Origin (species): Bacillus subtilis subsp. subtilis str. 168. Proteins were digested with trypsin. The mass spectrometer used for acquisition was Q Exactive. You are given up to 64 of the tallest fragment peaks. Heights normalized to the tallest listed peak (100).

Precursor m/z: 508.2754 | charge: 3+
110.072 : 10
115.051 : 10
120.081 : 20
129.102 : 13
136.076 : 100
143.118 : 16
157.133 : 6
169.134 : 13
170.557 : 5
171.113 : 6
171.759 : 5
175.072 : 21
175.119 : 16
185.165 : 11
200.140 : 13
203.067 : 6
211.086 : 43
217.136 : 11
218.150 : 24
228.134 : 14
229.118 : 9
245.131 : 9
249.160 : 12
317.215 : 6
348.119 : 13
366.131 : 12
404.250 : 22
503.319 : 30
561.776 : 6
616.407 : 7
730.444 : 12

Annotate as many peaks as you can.
y2+: 218.150
y3+: 317.215
y4+: 404.250
y5+: 503.319
y6+: 616.407
y7+: 730.444
b2+: 203.067
b3+: 366.131
y1-H2O+: 129.102
y2-H2O+: 200.140
b3-H2O+: 348.119
a2+: 175.072
internal-VA-CO: 143.118
internal-VA: 171.113
internal-LN: 228.134
Y immonium: 136.076

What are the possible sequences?
DSYLNVTNIVSVAK
Match confidence: high
Next best: none in contention

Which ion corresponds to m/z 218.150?
Peak m/z 218.150 -> y2+: the last 2 residues (AK), charge 1+.